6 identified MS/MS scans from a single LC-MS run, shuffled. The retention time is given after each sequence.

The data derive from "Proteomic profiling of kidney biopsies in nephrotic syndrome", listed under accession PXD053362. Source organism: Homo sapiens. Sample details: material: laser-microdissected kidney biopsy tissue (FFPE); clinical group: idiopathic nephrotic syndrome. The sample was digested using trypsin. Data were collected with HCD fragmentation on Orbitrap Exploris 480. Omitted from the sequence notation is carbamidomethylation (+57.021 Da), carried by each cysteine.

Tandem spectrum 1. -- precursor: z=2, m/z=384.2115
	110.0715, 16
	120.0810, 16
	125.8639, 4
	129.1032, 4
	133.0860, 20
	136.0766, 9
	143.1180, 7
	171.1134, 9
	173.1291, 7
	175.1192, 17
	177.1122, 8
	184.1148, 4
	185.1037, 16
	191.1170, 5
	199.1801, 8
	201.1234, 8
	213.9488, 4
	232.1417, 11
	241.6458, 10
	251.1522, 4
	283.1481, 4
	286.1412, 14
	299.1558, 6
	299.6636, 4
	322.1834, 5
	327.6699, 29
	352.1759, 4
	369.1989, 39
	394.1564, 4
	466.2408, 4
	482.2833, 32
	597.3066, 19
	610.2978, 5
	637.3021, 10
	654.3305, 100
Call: IGDIHGR
Match probability: 0.99
Fragment ions: {"y1": 175.1192, "y2": 232.1417, "y3": 369.1989, "y4": 482.2833, "y4++": 241.6458, "y5": 597.3066, "y5++": 299.1558, "y6": 654.3305, "y6++": 327.6699, "b2": 171.1134, "b3": 286.1412, "y3-NH3": 352.1759, "y6-NH3": 637.3021, "a2": 143.1180, "internal-IH": 251.1522, "imm H": 110.0715}
Eluted at 49.9 min

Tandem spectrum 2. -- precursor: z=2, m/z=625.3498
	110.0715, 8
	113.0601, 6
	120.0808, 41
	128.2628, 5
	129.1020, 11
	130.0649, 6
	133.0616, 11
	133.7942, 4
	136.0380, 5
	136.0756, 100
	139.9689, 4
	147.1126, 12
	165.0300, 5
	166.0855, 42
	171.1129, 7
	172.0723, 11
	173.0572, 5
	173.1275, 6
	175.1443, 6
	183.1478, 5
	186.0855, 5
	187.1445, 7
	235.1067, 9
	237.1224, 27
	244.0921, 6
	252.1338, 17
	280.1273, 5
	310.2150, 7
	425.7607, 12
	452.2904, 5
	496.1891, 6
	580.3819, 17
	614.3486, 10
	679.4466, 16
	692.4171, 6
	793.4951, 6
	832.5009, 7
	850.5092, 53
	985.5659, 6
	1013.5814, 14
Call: KPVIAAVNGYAF
Match probability: 0.99
Fragment ions: {"y1": 166.0855, "y2": 237.1224, "b6": 580.3819, "b7": 679.4466, "b8": 793.4951, "b9": 850.5092, "b9++": 425.7607, "b10": 1013.5814, "b9-H2O": 832.5009, "internal-AV": 171.1129, "internal-NG": 172.0723, "internal-YA": 235.1067, "imm F": 120.0808, "imm Y": 136.0756}
Eluted at 64.1 min

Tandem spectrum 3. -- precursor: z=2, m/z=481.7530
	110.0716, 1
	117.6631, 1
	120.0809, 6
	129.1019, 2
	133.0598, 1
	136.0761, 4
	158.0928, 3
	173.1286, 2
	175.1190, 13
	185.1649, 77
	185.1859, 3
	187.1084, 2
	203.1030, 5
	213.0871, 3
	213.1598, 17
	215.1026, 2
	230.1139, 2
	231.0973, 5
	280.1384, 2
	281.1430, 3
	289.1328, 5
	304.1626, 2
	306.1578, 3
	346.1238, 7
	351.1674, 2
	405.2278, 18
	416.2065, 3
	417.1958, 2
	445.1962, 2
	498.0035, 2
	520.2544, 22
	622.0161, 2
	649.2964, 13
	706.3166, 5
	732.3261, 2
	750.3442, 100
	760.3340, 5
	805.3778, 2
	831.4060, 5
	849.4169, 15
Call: LVTEDVMR
Match probability: 0.99
Fragment ions: {"y1": 175.1190, "y2": 306.1578, "y3": 405.2278, "y4": 520.2544, "y5": 649.2964, "y6": 750.3442, "y7": 849.4169, "b2": 213.1598, "y1-NH3": 158.0928, "y2-NH3": 289.1328, "y7-H2O": 831.4060, "y7-H2O++": 416.2065, "a2": 185.1649, "internal-DV-CO": 187.1084, "internal-TE-CO": 203.1030, "internal-TE-H2O": 213.0871, "internal-DV": 215.1026, "internal-TE": 231.0973, "internal-TED": 346.1238, "internal-VTED": 445.1962}
Eluted at 39.2 min

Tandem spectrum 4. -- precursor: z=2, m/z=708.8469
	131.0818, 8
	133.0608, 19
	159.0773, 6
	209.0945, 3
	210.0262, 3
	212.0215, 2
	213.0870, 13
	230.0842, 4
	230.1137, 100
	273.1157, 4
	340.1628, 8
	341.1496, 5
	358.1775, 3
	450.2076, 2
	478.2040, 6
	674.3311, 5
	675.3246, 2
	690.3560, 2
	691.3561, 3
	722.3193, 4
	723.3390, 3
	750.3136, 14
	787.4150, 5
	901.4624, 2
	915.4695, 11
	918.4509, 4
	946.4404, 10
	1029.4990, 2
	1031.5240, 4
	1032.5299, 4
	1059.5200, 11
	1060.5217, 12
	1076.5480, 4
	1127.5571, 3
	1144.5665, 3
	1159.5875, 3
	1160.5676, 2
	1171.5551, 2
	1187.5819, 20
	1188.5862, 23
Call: SANPQDHPVIQPN
Match probability: 0.99
Fragment ions: {"y1": 133.0608, "y2": 230.1137, "y3": 358.1775, "y10": 1144.5665, "b2": 159.0773, "b3": 273.1157, "b7": 750.3136, "b9": 946.4404, "b10": 1059.5200, "b11": 1187.5819, "y2-NH3": 213.0870, "y3-H2O": 340.1628, "y3-NH3": 341.1496, "y7-NH3": 787.4150, "y8-H2O": 901.4624, "y9-H2O": 1029.4990, "y10-NH3": 1127.5571, "a2": 131.0818, "a7": 722.3193, "a10": 1031.5240, "a11": 1159.5875, "internal-PQDH": 478.2040, "internal-PQDHPV": 674.3311, "a10 13C": 1032.5299, "b10 13C": 1060.5217, "b11 13C": 1188.5862}
Eluted at 31.5 min

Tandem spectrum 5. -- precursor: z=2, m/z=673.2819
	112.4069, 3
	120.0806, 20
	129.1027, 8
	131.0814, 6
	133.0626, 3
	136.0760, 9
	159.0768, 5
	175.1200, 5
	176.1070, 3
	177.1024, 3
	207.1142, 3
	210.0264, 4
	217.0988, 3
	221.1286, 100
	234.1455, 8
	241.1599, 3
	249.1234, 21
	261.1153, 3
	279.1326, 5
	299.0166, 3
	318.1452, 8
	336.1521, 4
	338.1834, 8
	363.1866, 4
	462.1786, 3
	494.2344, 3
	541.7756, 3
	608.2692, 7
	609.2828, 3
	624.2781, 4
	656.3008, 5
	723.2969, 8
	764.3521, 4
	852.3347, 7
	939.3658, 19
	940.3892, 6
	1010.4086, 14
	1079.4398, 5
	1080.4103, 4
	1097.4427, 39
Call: TFSASEDNMESK
Match probability: 0.99
Fragment ions: {"y2": 234.1455, "y3": 363.1866, "y5": 608.2692, "y6": 723.2969, "y8": 939.3658, "y9": 1010.4086, "y10": 1097.4427, "b2": 249.1234, "b3": 336.1521, "b8": 852.3347, "y1-H2O": 129.1027, "y10-H2O": 1079.4398, "y10-NH3": 1080.4103, "b3-H2O": 318.1452, "a2": 221.1286, "internal-SA-CO": 131.0814, "internal-SA": 159.0768, "imm F": 120.0806}
Eluted at 31.7 min

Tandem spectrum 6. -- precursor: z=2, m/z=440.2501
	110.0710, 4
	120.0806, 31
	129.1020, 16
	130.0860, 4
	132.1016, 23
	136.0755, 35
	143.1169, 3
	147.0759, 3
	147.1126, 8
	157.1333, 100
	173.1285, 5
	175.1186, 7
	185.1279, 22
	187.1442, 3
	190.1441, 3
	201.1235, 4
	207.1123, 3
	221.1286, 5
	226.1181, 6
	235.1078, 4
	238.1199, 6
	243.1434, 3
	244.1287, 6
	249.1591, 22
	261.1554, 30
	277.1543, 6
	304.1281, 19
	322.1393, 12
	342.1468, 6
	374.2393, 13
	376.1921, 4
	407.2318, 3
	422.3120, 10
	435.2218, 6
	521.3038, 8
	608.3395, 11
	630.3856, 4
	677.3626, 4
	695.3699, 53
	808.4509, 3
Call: ALSSFLNK
Match probability: 0.99
Fragment ions: {"y1": 147.1126, "y2": 261.1554, "y3": 374.2393, "y4": 521.3038, "y5": 608.3395, "y6": 695.3699, "y7": 808.4509, "b2": 185.1279, "y1-H2O": 129.1020, "y1-NH3": 130.0860, "y2-H2O": 243.1434, "y2-NH3": 244.1287, "y6-H2O": 677.3626, "a2": 157.1333, "internal-LS-CO": 173.1285, "internal-LS": 201.1235, "internal-SF-CO": 207.1123, "internal-SF": 235.1078, "internal-SSF-H2O": 304.1281, "internal-SSF": 322.1393, "internal-LSSF": 435.2218, "imm F": 120.0806}
Eluted at 45.7 min